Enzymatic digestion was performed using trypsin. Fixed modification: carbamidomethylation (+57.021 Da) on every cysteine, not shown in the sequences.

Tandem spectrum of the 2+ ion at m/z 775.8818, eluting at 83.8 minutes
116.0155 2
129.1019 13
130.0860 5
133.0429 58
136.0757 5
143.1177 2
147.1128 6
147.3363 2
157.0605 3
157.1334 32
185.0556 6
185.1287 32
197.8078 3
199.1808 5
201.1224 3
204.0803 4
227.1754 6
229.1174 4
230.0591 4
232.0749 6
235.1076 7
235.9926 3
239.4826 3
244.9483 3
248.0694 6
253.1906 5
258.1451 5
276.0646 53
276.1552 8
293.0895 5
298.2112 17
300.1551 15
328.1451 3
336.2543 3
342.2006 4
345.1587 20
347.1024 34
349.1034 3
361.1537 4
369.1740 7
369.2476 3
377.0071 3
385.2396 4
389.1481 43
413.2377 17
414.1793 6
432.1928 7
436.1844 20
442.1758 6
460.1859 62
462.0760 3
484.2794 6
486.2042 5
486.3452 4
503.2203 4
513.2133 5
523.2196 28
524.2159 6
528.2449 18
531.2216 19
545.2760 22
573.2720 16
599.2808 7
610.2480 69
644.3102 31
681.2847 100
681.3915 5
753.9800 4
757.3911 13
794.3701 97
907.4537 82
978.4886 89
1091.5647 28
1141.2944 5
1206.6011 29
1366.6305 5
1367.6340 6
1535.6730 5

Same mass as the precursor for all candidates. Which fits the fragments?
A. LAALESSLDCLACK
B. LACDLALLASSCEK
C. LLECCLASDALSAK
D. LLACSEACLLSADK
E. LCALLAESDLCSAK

B = LACDLALLASSCEK.

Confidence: firm, 99%
What each peak is:
ion	m/z
y1 +K	147.1128
y2 +E	276.1552
y3 +C	436.1844
y4 +S	523.2196
y5 +S	610.2480
y6 +A	681.2847
y7 +L	794.3701
y8 +L	907.4537
y9 +A	978.4886
y10 +L	1091.5647
y11 +D	1206.6011
y12 +C	1366.6305
b2 +LA	185.1287
b3 +C	345.1587
b4 +D	460.1859
b5 +L	573.2720
b6 +A	644.3102
b7 +L	757.3911
y1-H2O	129.1019
y1-NH3	130.0860
y2-H2O	258.1451
b4-H2O	442.1758
a2	157.1334
a4	432.1928
a5	545.2760
int LL-CO	199.1808
int DL-CO	201.1224
int AC-CO	204.0803
int LL	227.1754
int DL	229.1174
int SC-H2O	230.0591
int AC	232.0749
int SC	248.0694
int CD	276.0646
int LAL	298.2112
int DLA	300.1551
int ACD	347.1024
int ALLA	369.2476
int CDL	389.1481
int DLAL	413.2377
immonium C(cam)	133.0429
y12 isotope	1367.6340